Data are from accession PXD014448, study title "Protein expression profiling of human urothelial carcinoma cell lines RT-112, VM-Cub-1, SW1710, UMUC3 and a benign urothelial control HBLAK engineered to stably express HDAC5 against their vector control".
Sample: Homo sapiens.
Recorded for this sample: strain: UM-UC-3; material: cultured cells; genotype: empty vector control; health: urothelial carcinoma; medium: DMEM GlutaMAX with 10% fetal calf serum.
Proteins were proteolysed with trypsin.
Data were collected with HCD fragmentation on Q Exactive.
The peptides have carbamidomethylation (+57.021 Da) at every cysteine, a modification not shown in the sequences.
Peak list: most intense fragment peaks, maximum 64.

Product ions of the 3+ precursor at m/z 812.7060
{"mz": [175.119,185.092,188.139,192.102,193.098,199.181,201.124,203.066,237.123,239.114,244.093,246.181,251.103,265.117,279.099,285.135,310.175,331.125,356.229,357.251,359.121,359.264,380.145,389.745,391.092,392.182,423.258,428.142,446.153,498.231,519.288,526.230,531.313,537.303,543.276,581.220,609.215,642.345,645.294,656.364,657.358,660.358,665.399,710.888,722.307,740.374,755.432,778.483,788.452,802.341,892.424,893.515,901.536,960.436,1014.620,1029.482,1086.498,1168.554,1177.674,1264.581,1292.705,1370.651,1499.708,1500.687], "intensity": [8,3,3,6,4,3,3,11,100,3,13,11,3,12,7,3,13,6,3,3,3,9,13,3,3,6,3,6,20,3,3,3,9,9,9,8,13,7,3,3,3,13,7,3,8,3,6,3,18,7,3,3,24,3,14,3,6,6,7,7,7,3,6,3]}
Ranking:
1) TYDATTHFETTCDDIKNIYK (almost certain, 99%)
Modifications: only the fixed ones | Formula: C106H158N26O38S | Theoretical neutral mass: 2435.0951 Da | Precursor mass error: +0.4 ppm | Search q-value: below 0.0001 | Neutral mass: 2435.096 Da
Assignments: y_2 310.18, y_3 423.26, y_4 537.30, y_5 665.40, y_6 778.48, y_6 2+ 389.75, y_7 893.52, y_9 1168.55, y_11 1370.65, y_12 1499.71, y_14 2+ 892.42, y_18 2+ 1086.50, b_2 265.12, b_3 380.15, a_2 237.12, int IKN 356.23, int CDD 391.09